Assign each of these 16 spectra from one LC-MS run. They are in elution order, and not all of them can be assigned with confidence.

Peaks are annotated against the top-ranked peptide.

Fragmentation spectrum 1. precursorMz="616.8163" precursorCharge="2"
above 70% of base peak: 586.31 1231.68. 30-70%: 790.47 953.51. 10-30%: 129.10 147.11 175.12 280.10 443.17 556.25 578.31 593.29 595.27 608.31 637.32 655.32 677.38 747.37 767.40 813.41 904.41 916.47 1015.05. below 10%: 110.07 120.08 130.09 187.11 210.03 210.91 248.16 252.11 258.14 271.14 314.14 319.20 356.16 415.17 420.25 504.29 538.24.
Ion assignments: {"147.11": "y1", "248.16": "y2", "319.20": "y3", "420.25": "y4", "578.31": "y6", "677.38": "y7", "790.47": "y8", "280.10": "b2", "443.17": "b3", "556.25": "b4", "655.32": "b5", "129.10": "y1-H2O", "130.09": "y1-NH3", "538.24": "b4-H2O", "252.11": "a2", "415.17": "a3", "187.11": "int. VS", "258.14": "int. VSA", "110.07": "imm. H"}
Interpretation: [Formyl]-NHYLVSATATK
Match confidence: strong, 90%
Not ruled out: nothing close

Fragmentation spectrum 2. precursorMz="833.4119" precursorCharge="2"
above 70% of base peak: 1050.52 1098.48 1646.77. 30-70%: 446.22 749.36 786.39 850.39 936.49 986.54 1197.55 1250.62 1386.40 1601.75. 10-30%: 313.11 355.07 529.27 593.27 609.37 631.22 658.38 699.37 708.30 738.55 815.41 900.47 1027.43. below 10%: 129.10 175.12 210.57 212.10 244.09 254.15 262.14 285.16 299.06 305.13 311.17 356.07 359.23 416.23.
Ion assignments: {"262.14": "y2", "446.22": "y4", "593.27": "y5", "850.39": "y8", "1050.52": "y10", "1250.62": "y12", "285.16": "b3", "129.10": "y1-H2O", "529.27": "y5-CH4SO"}
Interpretation: AVNESISLSGIM[Oxidation]PSDK isolated at M+2
Match confidence: weak, 60%
Not ruled out: AVN[Deamidated]ESISLSGIM[Oxidation]PSDK isolated at M+1 [very weak, 20%]
Deamidation and a 13C precursor both add about 1 Da.

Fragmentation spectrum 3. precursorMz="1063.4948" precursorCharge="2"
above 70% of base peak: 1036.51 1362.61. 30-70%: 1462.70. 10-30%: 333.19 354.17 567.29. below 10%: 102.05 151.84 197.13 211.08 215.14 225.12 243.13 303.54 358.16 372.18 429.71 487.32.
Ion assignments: {"333.19": "y3", "567.29": "y5", "1036.51": "y10", "243.13": "b2", "372.18": "b3", "225.12": "b2-H2O", "354.17": "b3-H2O", "102.05": "a1", "215.14": "a2", "358.16": "int. EVE"}
Interpretation: ELEVEVENM[Oxidation]GGQLNAYTGR isolated at M+1
Match confidence: strong, 85%
Not ruled out: ELEVEVEN[Deamidated]M[Oxidation]GGQLNAYTGR [very weak, 5%]
Deamidation and a 13C precursor both add about 1 Da.

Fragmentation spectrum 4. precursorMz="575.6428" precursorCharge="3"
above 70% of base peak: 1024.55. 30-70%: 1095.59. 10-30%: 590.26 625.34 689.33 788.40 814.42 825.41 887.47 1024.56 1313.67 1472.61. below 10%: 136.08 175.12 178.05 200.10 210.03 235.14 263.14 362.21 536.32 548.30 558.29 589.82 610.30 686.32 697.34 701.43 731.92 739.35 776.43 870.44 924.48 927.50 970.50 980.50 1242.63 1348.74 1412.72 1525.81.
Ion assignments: {"175.12": "y1", "686.32": "y5", "814.42": "y6", "927.50": "y7", "1024.56": "y8", "1095.59": "y9", "548.30": "y9(2+)", "1242.63": "y10", "1313.67": "y11", "1412.72": "y12", "1525.81": "y13", "200.10": "b2", "1348.74": "y12-CH4SO"}
Interpretation: AQLVAM[Oxidation]APIKD[Dehydrated]EWVR
Match confidence: moderate, 70%
Not ruled out: AQLVAM[Oxidation]APIKDE[Dehydrated]WVR [very weak, 15%]
Same sequence; the site is what is uncertain.

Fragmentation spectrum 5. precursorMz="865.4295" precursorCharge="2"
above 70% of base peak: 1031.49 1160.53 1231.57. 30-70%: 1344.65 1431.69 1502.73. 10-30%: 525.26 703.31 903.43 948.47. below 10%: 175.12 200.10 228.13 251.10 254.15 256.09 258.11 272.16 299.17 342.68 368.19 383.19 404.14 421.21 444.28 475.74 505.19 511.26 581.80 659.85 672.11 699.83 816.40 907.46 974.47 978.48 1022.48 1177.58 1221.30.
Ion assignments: {"175.12": "y1", "703.31": "y6", "816.40": "y7", "903.43": "y8", "974.47": "y9", "1031.49": "y10", "1160.53": "y11", "1231.57": "y12", "1344.65": "y13", "1431.69": "y14", "1502.73": "y15", "228.13": "b2", "299.17": "b3", "368.19": "b4-H2O", "200.10": "int. QA", "254.15": "int. ASL-H2O", "256.09": "int. SD[Dehydrated]A", "258.11": "int. AEG", "272.16": "int. ASL"}
Interpretation: VQASLAEGASLSD[Dehydrated]AWSR
Match confidence: weak, 55%
Not ruled out: VQASLAEGASLSDAWS[Dehydrated]R [very weak, 15%]; VQASLAEGASLS[Dehydrated]DAWSR [very weak, 15%]
Same sequence; the site is what is uncertain.

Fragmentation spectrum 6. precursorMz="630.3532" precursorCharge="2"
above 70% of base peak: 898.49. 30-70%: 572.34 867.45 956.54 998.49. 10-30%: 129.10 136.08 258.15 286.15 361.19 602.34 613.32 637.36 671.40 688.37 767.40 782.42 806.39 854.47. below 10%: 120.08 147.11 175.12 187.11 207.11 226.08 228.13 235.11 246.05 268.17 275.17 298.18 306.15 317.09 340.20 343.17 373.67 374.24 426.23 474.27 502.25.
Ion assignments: {"147.11": "y1", "275.17": "y2", "374.24": "y3", "572.34": "y5", "671.40": "y6", "956.54": "y9", "361.19": "b3", "474.27": "b4", "688.37": "b6", "129.10": "y1-H2O", "258.15": "y2-NH3", "286.15": "b2-H2O", "343.17": "b3-H2O", "767.40": "b7-H2O", "298.18": "int. VPT", "426.23": "int. PTVQ", "120.08": "imm. F"}
Interpretation: [Formyl]-FKGLDVPTVQK
Match confidence: strong, 85%
Not ruled out: nothing close

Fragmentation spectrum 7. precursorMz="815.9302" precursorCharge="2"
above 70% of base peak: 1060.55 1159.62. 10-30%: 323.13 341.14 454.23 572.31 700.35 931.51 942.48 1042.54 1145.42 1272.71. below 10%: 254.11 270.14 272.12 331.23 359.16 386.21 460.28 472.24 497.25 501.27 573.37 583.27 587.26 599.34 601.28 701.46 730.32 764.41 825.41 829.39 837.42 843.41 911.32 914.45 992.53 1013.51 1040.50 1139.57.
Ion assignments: {"331.23": "y3", "460.28": "y4", "573.37": "y5", "701.46": "y6", "931.51": "y8", "1060.55": "y9", "1159.62": "y10", "1272.71": "y11", "272.12": "b3", "359.16": "b4", "472.24": "b5", "700.35": "b7", "1042.54": "y9-H2O", "254.11": "b3-H2O", "341.14": "b4-H2O", "454.23": "b5-H2O", "1040.50": "b10-H2O"}
Interpretation: [Formyl]-VGSSLVEDDKIELAK
Match confidence: strong, 90%
Not ruled out: nothing close

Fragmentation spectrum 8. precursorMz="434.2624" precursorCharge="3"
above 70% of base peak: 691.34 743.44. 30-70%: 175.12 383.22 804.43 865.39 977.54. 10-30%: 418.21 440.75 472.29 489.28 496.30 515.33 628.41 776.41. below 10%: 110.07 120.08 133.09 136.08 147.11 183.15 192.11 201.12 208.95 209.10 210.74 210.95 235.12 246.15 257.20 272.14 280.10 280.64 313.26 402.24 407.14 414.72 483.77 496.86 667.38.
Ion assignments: {"175.12": "y1", "402.24": "y3", "515.33": "y4", "628.41": "y5", "743.44": "y6", "440.75": "y7(2+)", "977.54": "y8", "489.28": "y8(2+)", "272.14": "y2-NH3", "183.15": "a2", "235.12": "int. PH", "110.07": "imm. H"}
Interpretation: IPLPHDLLLNR
Match confidence: very strong, 99%
Not ruled out: nothing close

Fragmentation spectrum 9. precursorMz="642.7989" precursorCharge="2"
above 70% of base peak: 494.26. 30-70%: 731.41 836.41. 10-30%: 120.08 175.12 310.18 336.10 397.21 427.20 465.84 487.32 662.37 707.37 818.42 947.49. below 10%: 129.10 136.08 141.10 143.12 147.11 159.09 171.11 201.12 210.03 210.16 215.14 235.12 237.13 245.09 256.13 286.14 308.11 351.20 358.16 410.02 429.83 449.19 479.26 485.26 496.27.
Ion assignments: {"147.11": "y1", "310.18": "y2", "397.21": "y3", "494.26": "y4", "707.37": "y6", "836.41": "y7", "336.10": "b2", "449.19": "b3", "129.10": "y1-H2O", "308.11": "a2", "120.08": "imm. F", "136.08": "imm. Y"}
Interpretation: [Formyl]-C[Carbamidomethyl]FIENVPSYK
Match confidence: strong, 85%
Not ruled out: nothing close

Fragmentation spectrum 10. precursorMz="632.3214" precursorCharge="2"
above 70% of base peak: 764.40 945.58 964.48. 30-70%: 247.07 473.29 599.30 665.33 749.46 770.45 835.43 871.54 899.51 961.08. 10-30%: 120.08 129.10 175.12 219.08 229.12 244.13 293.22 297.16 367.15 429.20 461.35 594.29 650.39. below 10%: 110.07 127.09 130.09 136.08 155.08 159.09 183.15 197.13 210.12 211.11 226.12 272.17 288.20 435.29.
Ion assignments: {"175.12": "y1", "594.29": "y4", "665.33": "y5", "764.40": "y6", "835.43": "y7", "964.48": "y8", "229.12": "b2", "429.20": "b4", "599.30": "b6", "211.11": "b2-H2O", "272.17": "a3", "136.08": "imm. Y"}
Interpretation: [Formyl]-SLAEAVAQYQR
Match confidence: strong, 90%
Not ruled out: nothing close

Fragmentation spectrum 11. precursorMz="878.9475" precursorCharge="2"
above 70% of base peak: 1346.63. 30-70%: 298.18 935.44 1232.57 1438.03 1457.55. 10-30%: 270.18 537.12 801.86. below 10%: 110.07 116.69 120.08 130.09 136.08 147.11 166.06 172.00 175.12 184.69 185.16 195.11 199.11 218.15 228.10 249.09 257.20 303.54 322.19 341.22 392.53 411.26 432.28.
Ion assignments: {"147.11": "y1", "218.15": "y2", "432.28": "y4", "1346.63": "y15", "199.11": "b2", "298.18": "b3", "411.26": "b4", "130.09": "y1-NH3", "270.18": "a3", "341.22": "int. AVIG"}
Interpretation: [Formyl]-VAVIGGGPSGAC[Carbamidomethyl]AAETLAK
Match confidence: weak, 40%
Not ruled out: nothing close

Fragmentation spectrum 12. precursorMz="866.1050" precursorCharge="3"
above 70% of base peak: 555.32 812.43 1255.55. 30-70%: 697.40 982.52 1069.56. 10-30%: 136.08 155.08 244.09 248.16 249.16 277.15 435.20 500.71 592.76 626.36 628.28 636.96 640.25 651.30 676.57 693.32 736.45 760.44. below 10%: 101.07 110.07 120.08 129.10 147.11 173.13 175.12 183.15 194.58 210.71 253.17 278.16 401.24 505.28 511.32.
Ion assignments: {"175.12": "y1", "555.32": "y5", "278.16": "y5(2+)", "626.36": "y6", "697.40": "y7", "812.43": "y8", "982.52": "y10", "1069.56": "y11", "277.15": "b2", "651.30": "b14(2+)", "500.71": "b10-NH3(2+)", "592.76": "b13-H2O(2+)", "249.16": "a2", "110.07": "imm. H", "136.08": "imm. Y"}
Interpretation: YLSAASN[Deamidated]GDHGAGVLLSAVDAAPPVSR
Match confidence: strong, 90%
Not ruled out: nothing close

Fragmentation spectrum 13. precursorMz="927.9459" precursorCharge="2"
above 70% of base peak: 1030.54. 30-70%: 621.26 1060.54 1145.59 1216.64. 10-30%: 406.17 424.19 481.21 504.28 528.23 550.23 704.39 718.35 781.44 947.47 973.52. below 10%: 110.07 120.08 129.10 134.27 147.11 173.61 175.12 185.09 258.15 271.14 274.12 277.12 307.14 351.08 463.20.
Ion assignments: {"147.11": "y1", "504.28": "y5", "704.39": "y7", "973.52": "y10", "1030.54": "y11", "1145.59": "y12", "1216.64": "y13", "277.12": "b2", "424.19": "b3", "481.21": "b4", "129.10": "y1-H2O", "406.17": "b3-H2O", "463.20": "b4-H2O", "550.23": "b5-H2O", "621.26": "b6-H2O", "258.15": "int. SLG", "120.08": "imm. F"}
Interpretation: [Formyl]-FTFGSAADGPTASLGSNVK
Match confidence: strong, 85%
Not ruled out: nothing close

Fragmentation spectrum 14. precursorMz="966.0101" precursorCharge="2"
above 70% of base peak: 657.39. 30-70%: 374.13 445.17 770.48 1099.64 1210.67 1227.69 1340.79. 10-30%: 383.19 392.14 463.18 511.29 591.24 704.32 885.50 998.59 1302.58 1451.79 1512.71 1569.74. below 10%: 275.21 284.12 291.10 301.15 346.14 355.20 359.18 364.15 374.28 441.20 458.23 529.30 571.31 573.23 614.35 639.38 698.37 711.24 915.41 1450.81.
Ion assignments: {"275.21": "y2", "374.28": "y3", "657.39": "y6", "770.48": "y7", "885.50": "y8", "998.59": "y9", "1099.64": "y10", "1227.69": "y11", "614.35": "y11(2+)", "1340.79": "y12", "291.10": "b2", "392.14": "b3", "463.18": "b4", "591.24": "b5", "704.32": "b6", "639.38": "y6-H2O", "1210.67": "y11-NH3", "374.13": "b3-H2O", "445.17": "b4-H2O", "573.23": "b5-H2O", "364.15": "a3", "284.12": "int. PGE", "301.15": "int. TAQ", "383.19": "int. DIPG", "511.29": "int. PGEVK"}
Interpretation: [Formyl]-DFTAQIQTLDIPGEVKK
Match confidence: strong, 85%
Not ruled out: nothing close

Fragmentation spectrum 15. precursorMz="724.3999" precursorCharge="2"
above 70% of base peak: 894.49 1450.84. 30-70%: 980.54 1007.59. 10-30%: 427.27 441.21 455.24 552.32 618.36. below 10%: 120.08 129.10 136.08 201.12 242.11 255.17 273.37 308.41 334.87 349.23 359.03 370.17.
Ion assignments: {"618.36": "y6", "1007.59": "y9", "242.11": "b2", "370.17": "b3", "441.21": "b4", "136.08": "imm. Y"}
Interpretation: [Formyl]-VNQAIYLLTTGAR
Match confidence: weak, 40%
Not ruled out: nothing close

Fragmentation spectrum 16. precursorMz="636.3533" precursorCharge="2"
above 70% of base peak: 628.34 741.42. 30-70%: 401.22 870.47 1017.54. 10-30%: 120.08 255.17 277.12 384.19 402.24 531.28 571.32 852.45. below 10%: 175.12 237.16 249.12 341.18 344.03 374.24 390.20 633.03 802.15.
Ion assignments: {"175.12": "y1", "401.22": "y3", "571.32": "y5", "628.34": "y6", "741.42": "y7", "870.47": "y8", "1017.54": "y9", "255.17": "b2", "402.24": "b3", "531.28": "b4", "384.19": "y3-NH3", "852.45": "y8-H2O", "237.16": "b2-H2O", "374.24": "a3", "249.12": "int. FE-CO", "277.12": "int. FE", "390.20": "int. LFE", "120.08": "imm. F"}
Interpretation: [Formyl]-LLFELGGIPER
Match confidence: strong, 90%
Not ruled out: nothing close

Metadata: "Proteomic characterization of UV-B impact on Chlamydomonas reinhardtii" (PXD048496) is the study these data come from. The sample under study is from Chlamydomonas reinhardtii. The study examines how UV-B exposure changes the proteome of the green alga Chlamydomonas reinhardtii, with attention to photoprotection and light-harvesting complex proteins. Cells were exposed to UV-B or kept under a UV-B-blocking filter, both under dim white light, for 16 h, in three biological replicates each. The proteins were cleaved with trypsin. The measurements were made on Q Exactive HF.